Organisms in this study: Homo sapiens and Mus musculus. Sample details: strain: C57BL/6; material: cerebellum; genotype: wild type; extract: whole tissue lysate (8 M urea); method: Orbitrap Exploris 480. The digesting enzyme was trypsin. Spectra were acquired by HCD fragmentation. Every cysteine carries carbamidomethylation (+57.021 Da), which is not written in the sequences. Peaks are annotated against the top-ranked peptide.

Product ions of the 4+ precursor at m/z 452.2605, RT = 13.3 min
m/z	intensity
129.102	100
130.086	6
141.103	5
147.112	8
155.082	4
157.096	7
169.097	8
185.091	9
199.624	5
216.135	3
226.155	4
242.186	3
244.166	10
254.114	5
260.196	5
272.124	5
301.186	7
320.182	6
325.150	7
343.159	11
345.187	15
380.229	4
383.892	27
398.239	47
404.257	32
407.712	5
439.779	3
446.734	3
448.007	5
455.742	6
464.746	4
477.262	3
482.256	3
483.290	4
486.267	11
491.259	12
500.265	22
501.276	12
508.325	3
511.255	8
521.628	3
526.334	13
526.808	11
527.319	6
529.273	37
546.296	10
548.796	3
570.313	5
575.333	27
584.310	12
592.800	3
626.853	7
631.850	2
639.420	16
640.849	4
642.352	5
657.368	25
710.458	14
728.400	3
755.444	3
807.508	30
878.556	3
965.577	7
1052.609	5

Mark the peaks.
147.112 y1; 244.166 y2; 301.186 y3; 398.239 y4; 199.624 y4^2+; 526.334 y5; 639.420 y6; 710.458 y7; 807.508 y8; 404.257 y8^2+; 439.779 y9^2+; 965.577 y10; 483.290 y10^2+; 1052.609 y11; 526.808 y11^2+; 575.333 y12^2+; 383.892 y12^3+; 345.187 b3; 529.273 b5; 657.368 b6; 464.746 b9^2+; 500.265 b10^2+; 548.796 b11^2+; 584.310 b12^2+; 640.849 b13^2+; 521.628 b16^3+; 129.102 y1-H2O; 130.086 y1-NH3; 226.155 y2-H2O; 380.229 y4-H2O; 320.182 b6-H2O^2+; 455.742 b9-H2O^2+; 491.259 b10-H2O^2+; 631.850 b13-H2O^2+; 501.276 a5; 448.007 precursor-NH3^4+; 141.103 internal-AP-CO; 155.082 internal-PG; 157.096 internal-SP-CO; 169.097 internal-AP; 185.091 internal-SP; 216.135 internal-SK; 242.186 internal-LK; 254.114 internal-SPS-H2O; 272.124 internal-SPS; 343.159 internal-PSSA

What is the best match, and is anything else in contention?
RTSPSKPSSAPALKPGPK (almost certain, 99%)

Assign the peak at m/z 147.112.
The peak at m/z 147.112 belongs to y1, i.e. the last residue (K), charge 1+.

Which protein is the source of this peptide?
Microtubule-associated protein 4 (Map4, P27546, Mus musculus), residues 758 to 775.